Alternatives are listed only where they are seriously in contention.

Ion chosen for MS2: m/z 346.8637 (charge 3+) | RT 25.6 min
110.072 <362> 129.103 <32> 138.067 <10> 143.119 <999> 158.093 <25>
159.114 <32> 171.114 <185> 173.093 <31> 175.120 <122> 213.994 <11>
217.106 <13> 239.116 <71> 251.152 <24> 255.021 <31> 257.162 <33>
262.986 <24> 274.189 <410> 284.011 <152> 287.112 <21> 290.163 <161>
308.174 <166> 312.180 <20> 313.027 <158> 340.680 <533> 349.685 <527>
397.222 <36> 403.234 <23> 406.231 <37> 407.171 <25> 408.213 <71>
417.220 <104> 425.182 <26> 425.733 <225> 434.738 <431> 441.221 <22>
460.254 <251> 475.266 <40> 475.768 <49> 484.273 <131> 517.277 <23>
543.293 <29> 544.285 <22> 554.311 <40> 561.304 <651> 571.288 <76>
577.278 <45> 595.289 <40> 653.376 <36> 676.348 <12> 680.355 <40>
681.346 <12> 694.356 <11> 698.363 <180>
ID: AVGLHTGEVR [0.99]
Mods: none
Molecular formula: C44H75N15O14
Mass error: +7.2 ppm
Matched intensity: 84%
Residues whose order the peaks leave open: none
Peak identities:
110.072 <362>[imm H] 129.103 <32>[?] 138.067 <10>[?] 143.119 <999>[a2] 158.093 <25>[y1-NH3]
159.114 <32>[?] 171.114 <185>[b2] 173.093 <31>[?] 175.120 <122>[y1] 213.994 <11>[?]
217.106 <13>[?] 239.116 <71>[internal HT] 251.152 <24>[internal LH] 255.021 <31>[?] 257.162 <33>[y2-NH3]
262.986 <24>[?] 274.189 <410>[y2] 284.011 <152>[?] 287.112 <21>[?] 290.163 <161>[y8+++]
308.174 <166>[internal GLH] 312.180 <20>[?] 313.027 <158>[?] 340.680 <533>[y6-H2O++] 349.685 <527>[y6++]
397.222 <36>[y7-H2O++] 403.234 <23>[y3] 406.231 <37>[y7++] 407.171 <25>[?] 408.213 <71>[?]
417.220 <104>[?] 425.182 <26>[internal HTGE] 425.733 <225>[y8-H2O++] 434.738 <431>[y8++] 441.221 <22>[?]
460.254 <251>[y4] 475.266 <40>[y9-H2O++] 475.768 <49>[?] 484.273 <131>[y9++] 517.277 <23>[?]
543.293 <29>[y5-H2O] 544.285 <22>[?] 554.311 <40>[?] 561.304 <651>[y5] 571.288 <76>[?]
577.278 <45>[?] 595.289 <40>[?] 653.376 <36>[?] 676.348 <12>[?] 680.355 <40>[y6-H2O]
681.346 <12>[?] 694.356 <11>[?] 698.363 <180>[y6]

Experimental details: Material from Homo sapiens was analysed. Ions fragmented via HCD.